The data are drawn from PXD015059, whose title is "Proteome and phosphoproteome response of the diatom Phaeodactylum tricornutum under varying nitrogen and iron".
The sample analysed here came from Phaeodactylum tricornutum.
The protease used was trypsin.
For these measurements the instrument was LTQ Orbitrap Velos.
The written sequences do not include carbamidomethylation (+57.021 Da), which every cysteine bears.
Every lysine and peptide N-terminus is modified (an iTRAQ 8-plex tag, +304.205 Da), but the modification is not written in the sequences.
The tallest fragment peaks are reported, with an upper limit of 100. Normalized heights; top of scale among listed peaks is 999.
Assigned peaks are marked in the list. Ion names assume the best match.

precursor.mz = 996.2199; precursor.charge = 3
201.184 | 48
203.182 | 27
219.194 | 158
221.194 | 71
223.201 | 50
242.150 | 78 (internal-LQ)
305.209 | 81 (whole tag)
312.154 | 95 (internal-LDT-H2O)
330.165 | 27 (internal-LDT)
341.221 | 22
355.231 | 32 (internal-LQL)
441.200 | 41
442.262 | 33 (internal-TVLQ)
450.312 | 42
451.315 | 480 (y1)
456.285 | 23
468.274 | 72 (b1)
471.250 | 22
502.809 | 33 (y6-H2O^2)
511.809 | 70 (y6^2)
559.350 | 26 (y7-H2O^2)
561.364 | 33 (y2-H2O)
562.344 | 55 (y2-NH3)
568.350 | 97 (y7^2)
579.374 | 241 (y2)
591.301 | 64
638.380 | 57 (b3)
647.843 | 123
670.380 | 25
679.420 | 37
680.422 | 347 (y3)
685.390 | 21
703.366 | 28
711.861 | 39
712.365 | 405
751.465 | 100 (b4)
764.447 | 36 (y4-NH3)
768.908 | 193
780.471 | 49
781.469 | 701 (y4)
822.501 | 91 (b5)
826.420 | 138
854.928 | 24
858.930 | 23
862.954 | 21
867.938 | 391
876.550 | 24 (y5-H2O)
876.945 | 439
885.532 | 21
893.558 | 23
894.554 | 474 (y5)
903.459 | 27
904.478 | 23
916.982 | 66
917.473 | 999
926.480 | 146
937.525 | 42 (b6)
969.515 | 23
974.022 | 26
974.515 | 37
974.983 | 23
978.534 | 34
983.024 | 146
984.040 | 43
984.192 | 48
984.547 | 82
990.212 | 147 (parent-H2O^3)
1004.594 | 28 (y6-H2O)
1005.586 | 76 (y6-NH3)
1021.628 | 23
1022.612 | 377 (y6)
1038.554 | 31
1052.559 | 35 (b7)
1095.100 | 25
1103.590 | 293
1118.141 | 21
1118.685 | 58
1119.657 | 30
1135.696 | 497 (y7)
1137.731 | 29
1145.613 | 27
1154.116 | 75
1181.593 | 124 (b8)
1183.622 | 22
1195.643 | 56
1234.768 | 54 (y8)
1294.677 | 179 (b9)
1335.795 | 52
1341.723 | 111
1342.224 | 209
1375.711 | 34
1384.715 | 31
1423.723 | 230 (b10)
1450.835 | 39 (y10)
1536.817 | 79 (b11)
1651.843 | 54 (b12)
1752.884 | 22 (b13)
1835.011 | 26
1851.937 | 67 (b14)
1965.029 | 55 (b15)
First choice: YGLLADDELELDTVLQLTTQK 99%
Mods: only the fixed ones
Precursor mass error: +0.2 ppm
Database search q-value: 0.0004
Protein match: Small ribosomal subunit protein uS4 N-terminal domain-containing protein (PTTT1_LOCUS29513, A0A8J9X856)
Residues: 75-95
Taxon: Phaeodactylum tricornutum
Neutral mass: 2985.638 Da